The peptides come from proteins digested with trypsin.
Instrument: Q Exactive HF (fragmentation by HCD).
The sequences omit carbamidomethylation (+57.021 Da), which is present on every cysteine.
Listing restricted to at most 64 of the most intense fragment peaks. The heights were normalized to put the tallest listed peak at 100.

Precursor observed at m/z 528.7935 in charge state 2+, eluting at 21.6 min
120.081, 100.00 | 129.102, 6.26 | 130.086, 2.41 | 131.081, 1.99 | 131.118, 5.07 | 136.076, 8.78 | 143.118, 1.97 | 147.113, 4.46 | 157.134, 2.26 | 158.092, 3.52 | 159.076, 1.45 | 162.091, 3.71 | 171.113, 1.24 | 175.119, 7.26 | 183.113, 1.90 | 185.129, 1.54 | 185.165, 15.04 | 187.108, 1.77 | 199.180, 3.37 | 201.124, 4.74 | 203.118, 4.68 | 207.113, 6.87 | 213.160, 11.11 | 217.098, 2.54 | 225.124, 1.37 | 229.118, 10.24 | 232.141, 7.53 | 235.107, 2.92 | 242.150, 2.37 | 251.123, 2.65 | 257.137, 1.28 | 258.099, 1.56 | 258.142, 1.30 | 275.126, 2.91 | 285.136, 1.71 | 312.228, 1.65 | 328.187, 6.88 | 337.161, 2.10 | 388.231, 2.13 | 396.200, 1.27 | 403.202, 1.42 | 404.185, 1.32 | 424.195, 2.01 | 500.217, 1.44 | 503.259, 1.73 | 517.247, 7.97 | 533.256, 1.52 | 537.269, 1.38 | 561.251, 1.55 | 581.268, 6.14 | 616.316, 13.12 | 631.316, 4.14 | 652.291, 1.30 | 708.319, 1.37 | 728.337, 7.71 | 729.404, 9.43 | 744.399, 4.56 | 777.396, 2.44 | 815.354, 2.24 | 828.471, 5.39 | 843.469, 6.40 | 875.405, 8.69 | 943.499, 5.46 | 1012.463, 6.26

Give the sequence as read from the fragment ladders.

The precursor is at m/z 528.7935, its charge is 2+, and its neutral mass is 1055.572 Da.

y-ion ladder, read starting at the C-terminus, from H2O plus a proton (19.018):
y1 175.119: +156.101 = R
y2 232.141: +57.022 = G
y4 403.202: +171.061 = a gap that may be G + N (this step gives no order)
y5 517.247: +114.045 = N
y6 616.316: +99.069 = V
y7 729.404: +113.088 = L/I
y8 828.471: +99.067 = V
y9 943.499: +115.028 = D
Interval from the last y ion to the full peptide (MH+): 113.08 = L/I

b series, N-terminal residue first, counted from a proton (1.007):
b2 229.118: +228.111 = a gap that may be D + L/I, or E + V, or M + P (this step gives no order)
b3 328.187: +99.069 = V

That gives LDVLVN[171.061]GR; these steps do not settle the rest. L = Leu or Ile.

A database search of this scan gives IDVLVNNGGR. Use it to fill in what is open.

NG accounts for the 171.061 gap (calc. 171.064).
Calculated mass 1055.572 Da; observed 1055.572 Da.

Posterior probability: 0.99
Identified fragments:
y6 616.316
b2 229.118
y7 729.404
y5 517.247
y2 232.141
y1 175.119
b3 328.187
y9 943.499
y8 828.471
a2 201.124
y1-NH3 158.092
internal-VLV 312.228
y5-NH3 500.217
y4 403.202
Another precursor seems to contribute: FSAQHHFFGYEGR, charge 3, m/z 528.24; its peaks: b2 235.107, y5 581.268, b6 708.319, y6 728.337, y7 875.405, y8 1012.463